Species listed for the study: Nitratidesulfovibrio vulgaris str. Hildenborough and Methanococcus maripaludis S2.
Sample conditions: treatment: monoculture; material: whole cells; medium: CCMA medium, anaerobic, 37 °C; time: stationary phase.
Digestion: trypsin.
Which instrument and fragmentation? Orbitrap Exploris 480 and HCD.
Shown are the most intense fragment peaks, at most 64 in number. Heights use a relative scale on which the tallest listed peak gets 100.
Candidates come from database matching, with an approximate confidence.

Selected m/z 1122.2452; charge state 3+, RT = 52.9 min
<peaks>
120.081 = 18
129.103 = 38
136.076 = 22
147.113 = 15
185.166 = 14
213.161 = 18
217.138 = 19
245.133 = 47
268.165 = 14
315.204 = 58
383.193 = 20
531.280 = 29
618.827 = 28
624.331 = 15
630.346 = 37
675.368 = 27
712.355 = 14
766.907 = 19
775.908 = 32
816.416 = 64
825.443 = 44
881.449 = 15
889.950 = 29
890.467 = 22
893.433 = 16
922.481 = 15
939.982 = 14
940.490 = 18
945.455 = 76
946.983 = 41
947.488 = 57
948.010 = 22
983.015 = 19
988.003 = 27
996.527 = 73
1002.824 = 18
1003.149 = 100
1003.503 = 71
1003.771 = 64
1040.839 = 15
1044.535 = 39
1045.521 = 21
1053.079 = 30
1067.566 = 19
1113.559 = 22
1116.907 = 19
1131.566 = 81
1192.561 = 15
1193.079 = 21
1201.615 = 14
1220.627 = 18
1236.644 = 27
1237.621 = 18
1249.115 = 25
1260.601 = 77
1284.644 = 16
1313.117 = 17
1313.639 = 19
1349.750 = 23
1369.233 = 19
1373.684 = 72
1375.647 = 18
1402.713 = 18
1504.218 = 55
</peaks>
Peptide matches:
* KKLSFSSSEEIISNVENVLESVEGEVSEPAK (confidence 99%)
Monoisotopic mass: 3363.6933 Da | Matched intensity: 57% | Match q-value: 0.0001 | Organism: Methanococcus maripaludis | Measured neutral mass: 3363.714 Da | Order not fixed by the main ion series: L3-I11, S13-N14, G24-E25, S27-E28, P29-A30
Peak identities:
y1	147.113
y3	315.204
y5	531.280
y6	630.346
y8	816.416
y9	945.455
y10	1044.535
y11	1131.566
y12	1260.601
y13	1373.684
b2++	129.103
b11	1236.644
b11++	618.827
b12	1349.750
b12++	675.368
b14++	775.908
b15++	825.443
b16++	889.950
b17++	946.983
b18++	996.527
b19++	1053.079
y11-H2O	1113.559
b14-H2O++	766.907
b16-NH3++	881.449
b18-NH3++	988.003
b22-H2O++	1201.615
int. VL-CO	185.166
int. VL	213.161
F immonium	120.081
b17++ isotope	947.488